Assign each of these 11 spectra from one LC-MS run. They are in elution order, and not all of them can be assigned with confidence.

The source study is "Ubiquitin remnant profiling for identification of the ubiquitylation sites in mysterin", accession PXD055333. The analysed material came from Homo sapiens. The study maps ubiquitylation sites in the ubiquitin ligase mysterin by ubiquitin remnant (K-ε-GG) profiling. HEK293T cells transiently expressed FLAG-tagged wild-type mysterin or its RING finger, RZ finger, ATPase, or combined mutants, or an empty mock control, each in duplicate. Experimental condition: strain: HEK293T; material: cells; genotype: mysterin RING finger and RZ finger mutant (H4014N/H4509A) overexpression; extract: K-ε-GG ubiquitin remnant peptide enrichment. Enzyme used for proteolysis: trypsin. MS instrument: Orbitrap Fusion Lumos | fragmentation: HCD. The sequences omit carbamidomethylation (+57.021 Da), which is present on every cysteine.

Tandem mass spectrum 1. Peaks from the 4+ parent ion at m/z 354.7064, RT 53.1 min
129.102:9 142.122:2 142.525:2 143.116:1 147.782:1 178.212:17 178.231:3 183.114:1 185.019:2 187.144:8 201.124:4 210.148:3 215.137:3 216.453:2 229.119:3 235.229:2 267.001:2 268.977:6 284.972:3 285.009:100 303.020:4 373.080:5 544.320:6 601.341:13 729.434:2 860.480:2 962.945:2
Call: LTLDLMKPK[GG]SR
Estimated probability: 0.75
Runners-up: LTLDLMK[GG]PKSR 0.15
Too few site-determining ions to place the modification firmly.
Assignments (best match): 601.341 [y4]; 729.434 [y5 +K]; 860.480 [y6 +M]; 215.137 [b2 +LT]; 187.144 [a2]

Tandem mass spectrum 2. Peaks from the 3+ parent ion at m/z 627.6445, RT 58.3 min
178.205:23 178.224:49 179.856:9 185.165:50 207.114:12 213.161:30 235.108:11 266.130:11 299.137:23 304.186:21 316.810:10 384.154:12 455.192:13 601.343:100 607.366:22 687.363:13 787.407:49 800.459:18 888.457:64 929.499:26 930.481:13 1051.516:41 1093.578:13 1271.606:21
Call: VLYAYGYYTGEPSK[GG]R
Estimated probability: 0.90
Formula: C87H125N21O26
Precursor error: +0.6 ppm
Matched intensity: 61%
Assignments: 601.343 [y4]; 787.407 [y6 +GE]; 888.457 [y7 +T]; 1051.516 [y8 +Y]; 1271.606 [y10 +GY]; 213.161 [b2 +VL]; 185.165 [a2]; 207.114 [internal-YA-CO]; 235.108 [internal-YA]; 384.154 [internal-YGY]; 455.192 [internal-YAYG]

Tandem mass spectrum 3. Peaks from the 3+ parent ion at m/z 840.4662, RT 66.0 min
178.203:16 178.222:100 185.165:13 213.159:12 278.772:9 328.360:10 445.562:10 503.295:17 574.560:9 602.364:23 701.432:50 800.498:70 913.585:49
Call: IVADKDYSVTANSK[GG]IVVVTAGVR
Estimated probability: 0.70
Runners-up: IVADK[GG]DYSVTANSKIVVVTAGVR 0.20
Too few site-determining ions to place the modification firmly.
Assignments (best match): 503.295 [y5]; 602.364 [y6 +V]; 701.432 [y7 +V]; 800.498 [y8 +V]; 913.585 [y9 +I]; 213.159 [b2 +IV]; 185.165 [a2]

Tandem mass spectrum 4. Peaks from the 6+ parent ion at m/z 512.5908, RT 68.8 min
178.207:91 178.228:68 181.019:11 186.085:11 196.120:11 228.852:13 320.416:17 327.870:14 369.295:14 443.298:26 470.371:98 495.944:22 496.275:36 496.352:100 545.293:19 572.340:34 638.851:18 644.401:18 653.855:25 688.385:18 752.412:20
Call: NCGQTVHDEVANK[GG]QTMEELKDLLKR
Estimated probability: 0.60
Runners-up: something unlisted 0.40
Assignments: 644.401 [y5]; 443.298 [y7^2+ +LK]; 572.340 [y9^2+ +EE]; 688.385 [y11^2+ +TM]; 752.412 [y12^2+ +Q]

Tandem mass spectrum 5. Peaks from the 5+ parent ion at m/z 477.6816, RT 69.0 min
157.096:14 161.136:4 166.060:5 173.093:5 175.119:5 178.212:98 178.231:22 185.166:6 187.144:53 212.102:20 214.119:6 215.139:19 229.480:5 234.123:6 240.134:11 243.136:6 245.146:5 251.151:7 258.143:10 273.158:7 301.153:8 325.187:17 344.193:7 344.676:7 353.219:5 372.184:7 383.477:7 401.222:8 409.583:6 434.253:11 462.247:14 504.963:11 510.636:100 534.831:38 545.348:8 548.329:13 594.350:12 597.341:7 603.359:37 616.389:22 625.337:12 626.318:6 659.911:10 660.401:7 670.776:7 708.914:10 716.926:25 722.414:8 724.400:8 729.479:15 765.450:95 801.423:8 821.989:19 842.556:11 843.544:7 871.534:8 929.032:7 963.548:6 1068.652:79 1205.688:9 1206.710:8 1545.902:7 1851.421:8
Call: GVTIASGGVLPNIHPELLAK[GG]KR
Estimated probability: 0.65
Runners-up: GVTIASGGVLPNIHPELLAKK[GG]R 0.30
Too few site-determining ions to place the modification firmly.
Assignments (best match): 175.119 [y1 +R]; 545.348 [y3 +K[GG]K]; 616.389 [y4 +A]; 729.479 [y5 +L]; 842.556 [y6 +L]; 1068.652 [y8 +PE]; 534.831 [y8^2+]; 1205.688 [y9 +H]; 603.359 [y9^2+]; 659.911 [y10^2+ +I]; 716.926 [y11^2+ +N]; 765.450 [y12^2+ +P]; 510.636 [y12^3+]; 821.989 [y13^2+ +L]; 548.329 [y13^3+]; 871.534 [y14^2+ +V]; 157.096 [b2 +GV]; 258.143 [b3 +T]; 594.350 [y9-H2O^2+]; 963.548 [y17-NH3^2+]; 240.134 [b3-H2O]; 353.219 [b4-H2O]; 625.337 [b8-H2O]; 724.400 [b9-H2O]; 187.144 [internal-TI-CO]; 212.102 [internal-PN]; 214.119 [internal-GGV]; 215.139 [internal-TI]; 243.136 [internal-EL]; 251.151 [internal-IH]; 301.153 [internal-SGGV]; 325.187 [internal-LPN]; 462.247 [internal-PNIH]

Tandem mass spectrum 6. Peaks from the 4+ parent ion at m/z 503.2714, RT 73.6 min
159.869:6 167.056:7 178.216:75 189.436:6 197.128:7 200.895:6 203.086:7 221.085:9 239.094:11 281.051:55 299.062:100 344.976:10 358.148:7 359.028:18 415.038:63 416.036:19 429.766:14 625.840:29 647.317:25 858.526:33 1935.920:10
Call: K[GG]FGEAIGMGFPVKVPYR
Estimated probability: 0.60
Runners-up: something unlisted 0.40
Assignments: 858.526 [y7]; 429.766 [y7^2+]; 625.840 [y11^2+]; 647.317 [b5]

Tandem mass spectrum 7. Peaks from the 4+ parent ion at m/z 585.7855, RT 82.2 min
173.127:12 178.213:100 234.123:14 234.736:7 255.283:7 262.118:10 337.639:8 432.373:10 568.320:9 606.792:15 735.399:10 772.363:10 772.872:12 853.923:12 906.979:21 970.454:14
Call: NFATSLYSMIK[GG]GDTSGDYKK
Estimated probability: 0.85
Runners-up: something unlisted 0.15
Formula: C102H158N26O35S
Precursor error: +1.1 ppm
Matched intensity: 28%
Assignments: 970.454 [y9]; 606.792 [y10^2+ +K[GG]]; 772.363 [y13^2+ +SMI]; 853.923 [y14^2+ +Y]; 262.118 [b2 +NF]; 234.123 [a2]

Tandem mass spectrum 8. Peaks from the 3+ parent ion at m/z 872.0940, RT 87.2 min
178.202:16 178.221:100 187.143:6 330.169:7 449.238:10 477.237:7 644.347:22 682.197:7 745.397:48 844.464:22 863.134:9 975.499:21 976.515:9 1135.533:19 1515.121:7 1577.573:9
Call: ITDFIK[GG]FDTGNLCMVTGGANLGR
Estimated probability: 0.90
Formula: C112H180N32O36S2
Precursor error: -3.0 ppm
Matched intensity: 51%
Assignments: 644.347 [y7]; 745.397 [y8 +T]; 844.464 [y9 +V]; 975.499 [y10 +M]; 1135.533 [y11 +C]; 330.169 [b3 +ITD]; 477.237 [b4 +F]; 187.143 [a2]; 449.238 [a4]

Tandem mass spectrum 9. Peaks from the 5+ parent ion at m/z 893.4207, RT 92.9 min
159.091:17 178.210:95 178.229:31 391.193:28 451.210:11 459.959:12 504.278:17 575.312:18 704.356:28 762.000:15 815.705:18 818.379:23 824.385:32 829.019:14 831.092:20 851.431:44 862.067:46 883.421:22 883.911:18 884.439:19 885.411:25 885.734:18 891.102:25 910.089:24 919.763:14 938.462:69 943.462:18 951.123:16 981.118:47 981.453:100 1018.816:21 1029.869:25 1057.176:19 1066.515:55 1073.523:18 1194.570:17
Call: QTGRPEMVVGWYHSHPGFGCWLSGVDINTQQSFEALSER
Estimated probability: 0.90
Formula: C197H288N56O60S2
Precursor error: +0.5 ppm
Matched intensity: 48%
Assignments: 391.193 [y3 +SER]; 504.278 [y4 +L]; 575.312 [y5 +A]; 704.356 [y6 +E]; 851.431 [y7 +F]; 938.462 [y8 +S]; 1066.515 [y9 +Q]; 1194.570 [y10 +Q]; 883.421 [b15^2+]; 762.000 [b20^3+]; 981.118 [b26^3+]; 1018.816 [b27^3+ +I]; 159.091 [imm. W]; 981.453 [b26^3+ isotope]

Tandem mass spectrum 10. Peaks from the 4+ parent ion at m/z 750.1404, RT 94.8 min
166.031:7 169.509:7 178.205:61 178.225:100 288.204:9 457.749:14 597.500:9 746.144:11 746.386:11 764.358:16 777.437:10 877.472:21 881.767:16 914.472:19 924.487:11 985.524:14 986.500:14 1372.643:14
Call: LK[GG]EDLLSHTTAELNYGLAHFVNEIR
Estimated probability: 0.60
Runners-up: something unlisted 0.40
Assignments: 288.204 [y2 +IR]; 777.437 [y6]; 914.472 [y7 +H]; 457.749 [y7^2+]; 985.524 [y8 +A]

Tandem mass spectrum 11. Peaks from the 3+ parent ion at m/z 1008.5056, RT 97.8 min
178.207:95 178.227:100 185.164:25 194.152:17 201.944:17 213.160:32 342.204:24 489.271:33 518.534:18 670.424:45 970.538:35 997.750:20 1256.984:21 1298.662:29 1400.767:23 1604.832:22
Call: IVEFLQSFDEITAMTGDGVNDAPALK[GG]K
Estimated probability: 0.60
Runners-up: something unlisted 0.40
Assignments: 670.424 [y5]; 970.538 [y8 +NDA]; 1298.662 [y12]; 213.160 [b2 +IV]; 342.204 [b3 +E]; 489.271 [b4 +F]; 185.164 [a2]